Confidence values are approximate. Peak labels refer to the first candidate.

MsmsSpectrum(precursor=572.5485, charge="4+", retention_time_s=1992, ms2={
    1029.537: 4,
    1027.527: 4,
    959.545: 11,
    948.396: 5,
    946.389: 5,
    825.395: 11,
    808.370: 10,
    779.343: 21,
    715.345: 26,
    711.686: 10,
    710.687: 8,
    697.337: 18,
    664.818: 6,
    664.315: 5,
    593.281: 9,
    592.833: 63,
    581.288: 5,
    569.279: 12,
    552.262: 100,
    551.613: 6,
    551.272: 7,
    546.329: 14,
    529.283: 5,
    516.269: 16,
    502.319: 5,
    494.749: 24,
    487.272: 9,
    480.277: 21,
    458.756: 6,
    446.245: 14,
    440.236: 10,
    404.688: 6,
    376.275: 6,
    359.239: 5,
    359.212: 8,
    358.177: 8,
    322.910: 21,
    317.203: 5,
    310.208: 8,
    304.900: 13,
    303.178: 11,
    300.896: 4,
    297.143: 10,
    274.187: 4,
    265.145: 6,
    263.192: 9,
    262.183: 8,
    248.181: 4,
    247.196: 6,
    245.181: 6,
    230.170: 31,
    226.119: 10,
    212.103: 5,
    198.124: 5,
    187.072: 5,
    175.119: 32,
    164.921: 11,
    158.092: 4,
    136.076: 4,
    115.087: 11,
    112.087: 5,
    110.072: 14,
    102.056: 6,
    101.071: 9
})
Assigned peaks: imm. Q at 101.071, imm. E at 102.056, imm. R-NH3 at 112.087, y1-NH3 at 158.092, y1 at 175.119, whole tag at 230.170, y3²⁺ at 310.208, b1 at 359.212, y6²⁺ at 480.277, b2 at 487.272, b6²⁺ at 494.749, b7²⁺ at 552.262, y8²⁺ at 592.833, b9²⁺ at 664.818, y6 at 959.545
Sequence: (+229.16)-EQTREDDPQPNESK(+229.16)R
Confidence: 90%
Error: +1.9 ppm
Protein: S100P-binding protein (S100pbp, Q9D5K4)
Location: 168-182
Neutral mass: 2286.165 Da

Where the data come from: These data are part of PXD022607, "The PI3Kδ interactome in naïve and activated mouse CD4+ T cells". Biological source: Mus musculus. The proteins underwent trypsin digestion. For these measurements the instrument was Q Exactive Plus and fragmentation was done by HCD.